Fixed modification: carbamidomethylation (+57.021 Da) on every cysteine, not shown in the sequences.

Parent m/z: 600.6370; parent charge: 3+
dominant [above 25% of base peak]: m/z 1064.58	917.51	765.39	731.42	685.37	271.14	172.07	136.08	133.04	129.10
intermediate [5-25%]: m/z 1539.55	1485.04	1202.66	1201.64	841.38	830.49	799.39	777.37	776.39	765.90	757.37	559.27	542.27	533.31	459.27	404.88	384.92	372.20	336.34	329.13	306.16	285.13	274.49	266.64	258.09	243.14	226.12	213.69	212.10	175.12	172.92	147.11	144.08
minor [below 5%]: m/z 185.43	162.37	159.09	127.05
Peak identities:
- 175.12: y(1) +R
- 459.27: y(4) +NVA
- 731.42: y(7) +GSK
- 830.49: y(8) +V
- 917.51: y(9) +S
- 1064.58: y(10) +F
- 1201.64: y(11) +H
- 685.37: y(13)^2+ +PA
- 765.39: y(14)^2+ +C
- 172.07: b(2) +NG
- 271.14: b(3) +V
- 144.08: a(2)
- 243.14: a(3)
- 258.09: internal-CP
- 285.13: internal-HF
- 306.16: internal-PAH
- 329.13: internal-CPA
- 133.04: immonium C(cam)
ID: NGVCPAHFSVGSKNVAR
P(correct): 0.99
Mods: only the fixed ones
Matched intensity: 57%
Order not fixed by the main ion series: N1-G2, P5-A6, G11-K13, N14-A16

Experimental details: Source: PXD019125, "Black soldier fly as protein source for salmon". Material from Salmo salar was analysed. Recorded for this sample: material: skin mucus; time: 7 weeks of feeding. The proteins underwent trypsin digestion. Fragmentation by HCD; spectra measured on Q Exactive.